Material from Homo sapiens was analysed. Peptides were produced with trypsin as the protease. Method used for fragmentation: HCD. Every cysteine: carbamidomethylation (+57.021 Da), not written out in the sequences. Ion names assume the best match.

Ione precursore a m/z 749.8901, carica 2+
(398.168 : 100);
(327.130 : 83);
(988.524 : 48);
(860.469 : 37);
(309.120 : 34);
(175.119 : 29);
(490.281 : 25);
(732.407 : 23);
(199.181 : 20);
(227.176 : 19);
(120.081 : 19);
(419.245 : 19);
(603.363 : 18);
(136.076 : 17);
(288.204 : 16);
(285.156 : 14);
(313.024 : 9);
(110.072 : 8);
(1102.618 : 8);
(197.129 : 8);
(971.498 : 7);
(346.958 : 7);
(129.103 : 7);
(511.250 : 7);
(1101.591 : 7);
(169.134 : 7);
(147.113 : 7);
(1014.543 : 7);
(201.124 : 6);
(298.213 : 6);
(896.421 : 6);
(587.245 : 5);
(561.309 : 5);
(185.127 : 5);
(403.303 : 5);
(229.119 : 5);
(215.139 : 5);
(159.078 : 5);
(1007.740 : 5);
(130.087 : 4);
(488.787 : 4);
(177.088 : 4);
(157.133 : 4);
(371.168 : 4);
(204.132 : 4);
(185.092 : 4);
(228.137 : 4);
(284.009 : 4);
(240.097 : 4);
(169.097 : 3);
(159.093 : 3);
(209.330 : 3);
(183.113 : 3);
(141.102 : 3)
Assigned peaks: 398.168 b4 | 327.130 b3 | 988.524 y8 | 860.469 y7 | 309.120 b3-H2O | 175.119 y1 | 490.281 y4 | 732.407 y6 | 419.245 y3 | 603.363 y5 | 288.204 y2 | 971.498 y8-NH3 | 511.250 b5 | 896.421 b8 | 185.127 internal AL | 157.133 internal AL-CO
Top candidate: (-17.03)-QSQALQQELAMLR
Est. probability: 99%
Runners-up: none
Formula: C63H107N19O21S | Theoretical neutral mass: 1497.7610 Da | Mass error: +3.1 ppm | Matched intensity: 64% | Backbone bonds with an ion: 10 of 12 | Neutral mass: 1497.766 Da | Order not shown by the fragments: Q1-Q3